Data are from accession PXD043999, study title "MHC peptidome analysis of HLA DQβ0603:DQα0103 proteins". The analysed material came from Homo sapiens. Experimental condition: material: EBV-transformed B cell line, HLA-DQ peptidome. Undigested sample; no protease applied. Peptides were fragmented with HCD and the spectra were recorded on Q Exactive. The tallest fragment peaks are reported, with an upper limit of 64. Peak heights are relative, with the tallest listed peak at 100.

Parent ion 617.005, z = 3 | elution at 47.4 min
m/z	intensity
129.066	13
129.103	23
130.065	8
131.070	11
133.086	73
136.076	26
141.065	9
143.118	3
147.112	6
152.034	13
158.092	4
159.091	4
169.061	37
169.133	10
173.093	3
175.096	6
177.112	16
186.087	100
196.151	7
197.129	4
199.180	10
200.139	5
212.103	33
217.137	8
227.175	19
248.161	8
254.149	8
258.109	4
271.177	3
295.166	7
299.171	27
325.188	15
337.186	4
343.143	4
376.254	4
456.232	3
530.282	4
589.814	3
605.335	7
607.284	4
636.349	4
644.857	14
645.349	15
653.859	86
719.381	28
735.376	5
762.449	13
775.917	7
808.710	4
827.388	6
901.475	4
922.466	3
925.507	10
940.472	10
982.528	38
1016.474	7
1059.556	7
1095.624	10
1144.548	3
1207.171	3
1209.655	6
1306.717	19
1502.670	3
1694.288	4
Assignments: 186.087 b2, 653.859 y12²⁺, 982.528 y9, 169.061 b2-NH3, 212.103 PN internal, 719.381 y13²⁺, 299.171 b3, 136.076 imm(Y), 129.103 y1-H2O, 227.175 IL internal, 1306.717 y12, 325.188 PNI internal, 645.349 y12-NH3²⁺, 644.857 y12-H2O²⁺, 762.449 y7, 199.180 IL-CO internal, 1095.624 y10, 925.507 y8, 248.161 y2, 605.335 y11²⁺, 775.917 y14²⁺, 147.112 y1, 1209.655 y11, 158.092 a2, 343.143 MPN internal, 376.254 y3, 271.177 a3
Candidate peptides: {"GQILMPNIGYGSNKKTK": "near certain"}
Elemental formula: C81H137N23O24S; Theoretical neutral mass: 1847.9928 Da; Bond coverage: 12 of 16; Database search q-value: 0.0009